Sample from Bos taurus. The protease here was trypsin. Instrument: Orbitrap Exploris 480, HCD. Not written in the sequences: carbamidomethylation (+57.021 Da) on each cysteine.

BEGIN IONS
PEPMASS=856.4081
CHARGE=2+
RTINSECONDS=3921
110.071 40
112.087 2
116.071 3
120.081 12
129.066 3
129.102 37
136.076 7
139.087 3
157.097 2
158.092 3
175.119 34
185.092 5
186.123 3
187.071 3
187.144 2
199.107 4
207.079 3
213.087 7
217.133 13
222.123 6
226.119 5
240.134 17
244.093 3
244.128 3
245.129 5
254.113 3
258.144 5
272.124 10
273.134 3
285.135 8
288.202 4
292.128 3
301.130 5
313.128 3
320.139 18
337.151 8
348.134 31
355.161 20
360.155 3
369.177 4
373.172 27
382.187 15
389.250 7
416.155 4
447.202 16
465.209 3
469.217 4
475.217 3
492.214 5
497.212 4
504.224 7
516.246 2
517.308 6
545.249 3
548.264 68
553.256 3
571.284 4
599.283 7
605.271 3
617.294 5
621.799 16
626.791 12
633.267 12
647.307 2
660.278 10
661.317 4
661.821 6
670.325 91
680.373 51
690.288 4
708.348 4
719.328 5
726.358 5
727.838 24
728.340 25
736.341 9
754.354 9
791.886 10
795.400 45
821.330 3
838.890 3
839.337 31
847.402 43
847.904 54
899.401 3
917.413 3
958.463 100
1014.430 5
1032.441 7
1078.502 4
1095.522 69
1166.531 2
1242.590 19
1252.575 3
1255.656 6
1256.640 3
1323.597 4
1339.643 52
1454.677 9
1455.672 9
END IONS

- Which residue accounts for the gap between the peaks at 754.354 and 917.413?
  Difference 163.059, in line with tyrosine (Y) (residue mass 163.063).

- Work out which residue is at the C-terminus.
  Arginine, symbol R.

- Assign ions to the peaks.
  [(175.119, "y1 +R"), (288.202, "y2 +L"), (389.250, "y3 +T"), (517.308, "y4 +Q"), (680.373, "y5 +Y"), (795.400, "y6 +D"), (958.463, "y7 +Y"), (1095.522, "y8 +H"), (548.264, "y8^2"), (1242.590, "y9 +F"), (621.799, "y9^2"), (1339.643, "y10 +P"), (670.325, "y10^2"), (1454.677, "y11 +D"), (727.838, "y11^2"), (791.886, "y12^2 +K"), (258.144, "b2 +EK"), (373.172, "b3 +D"), (617.294, "b5 +PF"), (754.354, "b6 +H"), (917.413, "b7 +Y"), (1032.441, "b8 +D"), (158.092, "y1-17"), (1078.502, "y8-17"), (661.317, "y10-18^2"), (719.328, "y11-17^2"), (240.134, "b2-18"), (355.161, "b3-18"), (599.283, "b5-18"), (736.341, "b6-18"), (899.401, "b7-18"), (1014.430, "b8-18"), (726.358, "a6"), (847.402, "precursor-18^2"), (185.092, "internal-DP-28"), (213.087, "internal-DP"), (217.133, "internal-PF-28"), (244.128, "internal-KD"), (245.129, "internal-PF"), (273.134, "internal-HY-28"), (285.135, "internal-FH"), (292.128, "internal-YQ"), (301.130, "internal-HY"), (360.155, "internal-DPF"), (382.187, "internal-PFH"), (416.155, "internal-HYD"), (497.212, "internal-DPFH"), (545.249, "internal-PFHY"), (660.278, "internal-PFHYD"), (110.071, "imm. H"), (112.087, "imm. R-17"), (120.081, "imm. F"), (136.076, "imm. Y"), (728.340, "y11^2 isotope"), (847.904, "precursor-18^2 isotope"), (1455.672, "y11 isotope")]

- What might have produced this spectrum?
  EKDPFHYDYQTLR
Match confidence: very strong, 99%

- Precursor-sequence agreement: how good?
  The computed m/z is 856.4074; the error is therefore +0.9 ppm.